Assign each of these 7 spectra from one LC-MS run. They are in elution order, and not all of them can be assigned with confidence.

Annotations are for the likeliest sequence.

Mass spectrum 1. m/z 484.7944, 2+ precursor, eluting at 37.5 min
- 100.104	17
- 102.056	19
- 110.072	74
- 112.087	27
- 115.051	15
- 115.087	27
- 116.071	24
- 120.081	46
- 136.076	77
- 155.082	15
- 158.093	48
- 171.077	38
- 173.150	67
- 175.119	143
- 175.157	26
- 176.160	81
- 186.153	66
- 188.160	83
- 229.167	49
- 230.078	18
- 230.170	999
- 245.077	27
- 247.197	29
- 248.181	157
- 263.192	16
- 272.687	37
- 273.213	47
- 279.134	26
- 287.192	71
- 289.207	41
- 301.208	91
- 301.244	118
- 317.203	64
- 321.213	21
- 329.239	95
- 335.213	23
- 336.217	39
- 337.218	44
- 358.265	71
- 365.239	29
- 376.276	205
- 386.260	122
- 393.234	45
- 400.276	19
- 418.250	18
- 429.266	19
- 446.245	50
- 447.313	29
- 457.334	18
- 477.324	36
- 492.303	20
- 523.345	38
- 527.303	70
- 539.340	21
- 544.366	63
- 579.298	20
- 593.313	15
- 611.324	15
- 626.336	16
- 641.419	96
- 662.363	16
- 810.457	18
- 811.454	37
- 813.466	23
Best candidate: not identified

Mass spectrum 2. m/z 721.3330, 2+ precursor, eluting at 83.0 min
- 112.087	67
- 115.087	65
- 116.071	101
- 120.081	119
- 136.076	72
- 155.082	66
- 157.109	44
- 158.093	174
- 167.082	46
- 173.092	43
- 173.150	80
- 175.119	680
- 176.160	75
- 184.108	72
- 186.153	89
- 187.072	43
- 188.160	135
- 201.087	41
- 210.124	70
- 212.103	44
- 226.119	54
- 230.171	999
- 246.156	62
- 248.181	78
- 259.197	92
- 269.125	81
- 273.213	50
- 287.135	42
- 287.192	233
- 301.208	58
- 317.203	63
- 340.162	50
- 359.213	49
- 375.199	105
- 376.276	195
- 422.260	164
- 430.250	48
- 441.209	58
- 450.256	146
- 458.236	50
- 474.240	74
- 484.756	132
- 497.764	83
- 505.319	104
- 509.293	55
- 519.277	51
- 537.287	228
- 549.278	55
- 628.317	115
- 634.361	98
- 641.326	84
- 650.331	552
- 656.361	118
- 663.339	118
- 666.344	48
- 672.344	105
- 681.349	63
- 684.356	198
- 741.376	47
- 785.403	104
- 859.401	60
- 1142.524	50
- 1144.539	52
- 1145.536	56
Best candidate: unassigned

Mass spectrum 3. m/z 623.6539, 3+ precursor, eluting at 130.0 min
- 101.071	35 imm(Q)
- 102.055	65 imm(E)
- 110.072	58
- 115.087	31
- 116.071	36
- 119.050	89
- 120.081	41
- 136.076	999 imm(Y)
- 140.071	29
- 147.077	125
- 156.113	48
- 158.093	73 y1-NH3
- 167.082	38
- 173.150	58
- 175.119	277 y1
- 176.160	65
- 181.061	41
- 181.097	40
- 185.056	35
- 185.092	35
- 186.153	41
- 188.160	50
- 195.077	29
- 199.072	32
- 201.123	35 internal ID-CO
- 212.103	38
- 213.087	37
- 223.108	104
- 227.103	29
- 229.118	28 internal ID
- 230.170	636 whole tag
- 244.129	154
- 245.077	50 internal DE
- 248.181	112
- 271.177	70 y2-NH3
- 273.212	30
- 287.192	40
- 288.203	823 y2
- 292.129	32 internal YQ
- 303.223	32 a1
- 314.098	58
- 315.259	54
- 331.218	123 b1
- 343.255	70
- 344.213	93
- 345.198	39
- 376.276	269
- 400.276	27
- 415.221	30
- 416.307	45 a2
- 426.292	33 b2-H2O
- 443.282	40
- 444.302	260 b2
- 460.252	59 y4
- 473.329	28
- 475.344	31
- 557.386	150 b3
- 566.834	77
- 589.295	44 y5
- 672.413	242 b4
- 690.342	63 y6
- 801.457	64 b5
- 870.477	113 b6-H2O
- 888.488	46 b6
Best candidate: [+229.1629]-TIIDESYQTEGDLR
Certainty: 99%
Mods: a TMT 6/10/11-plex tag on the N-terminus
Calculated mass: 1867.9366 Da
Matched intensity: 66%

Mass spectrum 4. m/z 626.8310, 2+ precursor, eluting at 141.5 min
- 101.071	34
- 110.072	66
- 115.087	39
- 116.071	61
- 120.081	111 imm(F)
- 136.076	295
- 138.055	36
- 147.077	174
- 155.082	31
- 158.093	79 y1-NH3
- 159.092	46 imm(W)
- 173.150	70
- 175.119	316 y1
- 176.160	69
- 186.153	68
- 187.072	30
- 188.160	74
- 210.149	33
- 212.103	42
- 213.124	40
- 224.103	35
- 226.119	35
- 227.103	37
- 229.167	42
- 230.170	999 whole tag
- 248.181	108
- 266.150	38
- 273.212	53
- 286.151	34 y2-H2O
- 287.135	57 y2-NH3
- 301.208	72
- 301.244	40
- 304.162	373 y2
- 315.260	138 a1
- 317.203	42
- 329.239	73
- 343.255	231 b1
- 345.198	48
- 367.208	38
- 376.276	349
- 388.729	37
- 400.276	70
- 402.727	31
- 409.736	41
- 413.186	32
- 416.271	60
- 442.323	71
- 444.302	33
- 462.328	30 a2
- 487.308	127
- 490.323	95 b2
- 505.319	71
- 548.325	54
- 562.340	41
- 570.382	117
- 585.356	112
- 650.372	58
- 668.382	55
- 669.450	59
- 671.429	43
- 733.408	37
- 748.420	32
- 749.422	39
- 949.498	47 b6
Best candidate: [+229.1629]-LFWTGDER
Certainty: 45%

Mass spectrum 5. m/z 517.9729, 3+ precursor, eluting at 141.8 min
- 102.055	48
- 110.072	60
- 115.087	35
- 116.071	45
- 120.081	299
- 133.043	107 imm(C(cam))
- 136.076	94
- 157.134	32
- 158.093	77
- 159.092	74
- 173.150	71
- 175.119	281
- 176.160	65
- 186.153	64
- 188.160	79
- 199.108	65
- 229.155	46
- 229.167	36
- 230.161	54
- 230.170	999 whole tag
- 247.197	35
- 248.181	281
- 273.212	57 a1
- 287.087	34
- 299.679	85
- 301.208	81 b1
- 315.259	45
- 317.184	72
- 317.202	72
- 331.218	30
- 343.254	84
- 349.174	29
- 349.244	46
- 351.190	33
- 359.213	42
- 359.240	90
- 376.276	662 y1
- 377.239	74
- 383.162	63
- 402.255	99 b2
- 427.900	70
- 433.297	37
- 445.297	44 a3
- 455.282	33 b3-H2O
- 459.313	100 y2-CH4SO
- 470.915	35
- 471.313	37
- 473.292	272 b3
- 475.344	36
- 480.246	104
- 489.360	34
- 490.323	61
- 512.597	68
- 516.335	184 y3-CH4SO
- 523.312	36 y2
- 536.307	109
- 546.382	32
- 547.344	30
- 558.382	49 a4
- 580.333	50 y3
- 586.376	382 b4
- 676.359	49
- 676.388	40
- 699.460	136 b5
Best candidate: [+229.1629]-ATALLLC[+57.0215]GM[+15.9949]K[+229.1629]
Certainty: 95%
Mods: a TMT 6/10/11-plex tag on the N-terminus, carbamidomethylation on C7, oxidation on M9 and a TMT 6/10/11-plex tag on K10
Calculated mass: 1550.8930 Da
Matched intensity: 49%

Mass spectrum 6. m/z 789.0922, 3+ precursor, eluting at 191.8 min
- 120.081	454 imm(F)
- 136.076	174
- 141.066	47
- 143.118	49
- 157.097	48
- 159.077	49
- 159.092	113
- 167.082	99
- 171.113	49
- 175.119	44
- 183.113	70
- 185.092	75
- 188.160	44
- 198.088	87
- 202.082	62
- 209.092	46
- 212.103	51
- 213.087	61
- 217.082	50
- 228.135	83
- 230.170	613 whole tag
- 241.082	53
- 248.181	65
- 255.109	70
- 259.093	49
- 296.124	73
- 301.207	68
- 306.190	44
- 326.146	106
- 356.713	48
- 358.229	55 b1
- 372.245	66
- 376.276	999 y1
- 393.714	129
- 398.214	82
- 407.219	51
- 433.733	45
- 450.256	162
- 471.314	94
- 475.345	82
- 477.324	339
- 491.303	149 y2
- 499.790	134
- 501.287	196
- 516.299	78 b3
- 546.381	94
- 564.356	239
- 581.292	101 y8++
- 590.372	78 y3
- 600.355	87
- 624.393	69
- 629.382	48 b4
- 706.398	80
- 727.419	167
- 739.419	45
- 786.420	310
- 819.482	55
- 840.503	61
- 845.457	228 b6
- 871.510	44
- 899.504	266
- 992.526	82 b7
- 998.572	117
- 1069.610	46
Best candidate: [+229.1629]-QASLTDFVIPSEEEVDK[+229.1629]
Certainty: 95%
Mods: a TMT 6/10/11-plex tag on the N-terminus and a TMT 6/10/11-plex tag on K17
Calculated mass: 2364.2466 Da
Matched intensity: 37%

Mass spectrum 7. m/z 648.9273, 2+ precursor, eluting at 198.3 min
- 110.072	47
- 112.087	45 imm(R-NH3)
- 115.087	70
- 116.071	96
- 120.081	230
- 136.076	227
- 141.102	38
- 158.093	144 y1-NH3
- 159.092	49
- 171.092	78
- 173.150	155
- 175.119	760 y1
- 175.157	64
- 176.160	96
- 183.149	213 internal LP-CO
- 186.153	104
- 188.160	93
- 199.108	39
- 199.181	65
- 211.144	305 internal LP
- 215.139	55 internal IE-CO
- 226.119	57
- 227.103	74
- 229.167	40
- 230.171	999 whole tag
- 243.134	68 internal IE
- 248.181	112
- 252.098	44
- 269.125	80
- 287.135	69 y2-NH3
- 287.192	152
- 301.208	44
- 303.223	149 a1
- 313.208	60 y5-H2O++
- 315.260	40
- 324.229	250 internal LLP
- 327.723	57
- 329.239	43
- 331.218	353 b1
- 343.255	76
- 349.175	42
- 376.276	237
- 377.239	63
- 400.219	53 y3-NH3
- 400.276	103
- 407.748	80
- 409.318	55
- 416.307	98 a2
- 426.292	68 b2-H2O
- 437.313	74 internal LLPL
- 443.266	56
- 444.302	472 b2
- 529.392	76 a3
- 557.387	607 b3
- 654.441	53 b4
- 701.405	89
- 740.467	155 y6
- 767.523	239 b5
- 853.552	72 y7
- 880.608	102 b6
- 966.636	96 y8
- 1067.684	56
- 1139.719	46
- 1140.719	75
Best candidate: [+229.1629]-TLLPLIIER
Certainty: 98%
Mods: a TMT 6/10/11-plex tag on the N-terminus
Calculated mass: 1295.8380 Da
Matched intensity: 64%

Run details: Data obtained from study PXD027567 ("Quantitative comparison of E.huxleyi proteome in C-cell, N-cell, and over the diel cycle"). Sample organism: Emiliania huxleyi. The proteins underwent trypsin digestion. MS instrument: Q Exactive HF | fragmentation: HCD.